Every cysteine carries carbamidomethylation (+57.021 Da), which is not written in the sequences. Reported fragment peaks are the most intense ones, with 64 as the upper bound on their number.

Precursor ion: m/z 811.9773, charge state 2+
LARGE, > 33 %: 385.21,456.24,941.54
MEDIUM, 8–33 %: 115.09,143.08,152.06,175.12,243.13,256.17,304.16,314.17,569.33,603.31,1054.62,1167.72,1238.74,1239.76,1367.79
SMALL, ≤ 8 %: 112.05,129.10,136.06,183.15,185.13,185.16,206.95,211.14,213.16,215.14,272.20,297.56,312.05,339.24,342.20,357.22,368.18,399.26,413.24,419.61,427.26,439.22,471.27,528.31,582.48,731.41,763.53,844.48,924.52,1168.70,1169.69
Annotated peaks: 175.12 = y1+; 304.16 = y2+; 603.31 = y5+; 731.41 = y6+; 844.48 = y7+; 941.54 = y8+; 471.27 = y8++; 1054.62 = y9+; 1167.72 = y10+; 1238.74 = y11+; 1367.79 = y12+; 143.08 = b1+; 256.17 = b2+; 385.21 = b3+; 456.24 = b4+; 569.33 = b5+; 924.52 = y8-NH3+; 115.09 = a1+; 357.22 = a3+; 183.15 = internal LP-CO; 185.13 = internal AL; 211.14 = internal LP; 215.14 = internal LE-CO; 243.13 = internal LE; 314.17 = internal LEA; 339.24 = internal PLK; 427.26 = internal LEAL
ID: [+43.0058]-VLEALLPLKGLEER - 99%
Elemental formula: C73H127N19O22
Calculated monoisotopic mass: 1621.9403 Da
Intensity explained: 85%
Protein match: Fatty acid synthase (FASN, P49327)
Position in protein: 2383-2396
Neutral mass: 1621.940 Da
Stretches of unproven order: G10-E12

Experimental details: Origin (species): Homo sapiens. Sample details: material: lung tissue; clinical group: lung squamous cell carcinoma tumor; method: label-free LC-MS/MS, Q Exactive, basic reversed-phase fractionation; fraction: bRPLC fraction 05. Proteolytic enzyme: trypsin. Acquired with HCD fragmentation.